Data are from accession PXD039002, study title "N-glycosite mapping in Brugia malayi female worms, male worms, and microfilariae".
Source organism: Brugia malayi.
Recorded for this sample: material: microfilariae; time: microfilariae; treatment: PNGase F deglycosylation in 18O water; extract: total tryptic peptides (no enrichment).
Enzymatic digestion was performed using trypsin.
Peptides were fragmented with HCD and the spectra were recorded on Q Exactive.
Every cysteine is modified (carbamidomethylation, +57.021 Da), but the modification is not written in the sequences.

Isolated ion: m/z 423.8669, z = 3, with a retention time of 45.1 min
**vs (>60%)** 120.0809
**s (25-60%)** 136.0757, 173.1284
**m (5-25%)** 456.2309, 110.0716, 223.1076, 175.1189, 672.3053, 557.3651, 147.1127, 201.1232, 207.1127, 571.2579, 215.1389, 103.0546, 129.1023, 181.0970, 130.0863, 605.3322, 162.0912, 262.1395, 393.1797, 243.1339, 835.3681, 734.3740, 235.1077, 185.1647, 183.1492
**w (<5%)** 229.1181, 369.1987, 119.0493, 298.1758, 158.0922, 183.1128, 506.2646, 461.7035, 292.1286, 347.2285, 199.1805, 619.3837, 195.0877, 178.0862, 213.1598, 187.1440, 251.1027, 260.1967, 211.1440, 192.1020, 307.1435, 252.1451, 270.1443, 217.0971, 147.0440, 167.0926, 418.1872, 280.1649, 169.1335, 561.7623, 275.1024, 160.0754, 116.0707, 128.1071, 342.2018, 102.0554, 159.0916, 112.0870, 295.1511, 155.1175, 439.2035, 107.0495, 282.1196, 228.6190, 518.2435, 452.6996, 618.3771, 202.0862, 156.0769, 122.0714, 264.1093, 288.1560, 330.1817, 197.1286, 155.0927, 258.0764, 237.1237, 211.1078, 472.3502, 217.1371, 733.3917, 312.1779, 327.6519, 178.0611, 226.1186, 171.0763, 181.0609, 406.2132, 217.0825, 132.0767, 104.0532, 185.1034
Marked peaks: y1 (175.1189) | y2 (312.1779) | y3 (369.1987) | y3++ (185.1034) | y4 (456.2309) | y4++ (228.6190) | y5 (571.2579) | y6 (672.3053) | y7 (835.3681) | y7++ (418.1872) | y8++ (461.7035) | y9++ (518.2435) | y10++ (561.7623) | b2 (235.1077) | y1-NH3 (158.0922) | y2-NH3 (295.1511) | y4-NH3 (439.2035) | y6-H2O++ (327.6519) | y8-H2O++ (452.6996) | b2-H2O (217.0971) | b3-H2O (330.1817) | a2 (207.1127) | int GH-CO (167.0926) | int SL-CO (173.1284) | int SL-H2O (183.1128) | int GH (195.0877) | int SL (201.1232) | int TD (217.0825) | int SY-CO (223.1076) | int SY (251.1027) | int SGH-H2O (264.1093) | int SLS-H2O (270.1443) | int SGH (282.1196) | int SLS (288.1560) | immonium H (110.0716) | immonium R-NH3 (112.0870) | immonium F (120.0809) | immonium Y (136.0757)
Best match: FSLSYTDSGHR - 0.99
Precursor mass error: +0.2 ppm
Share of listed intensity explained: 61%
Backbone bonds with an ion: 10 of 10
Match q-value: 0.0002
Species: Brugia malayi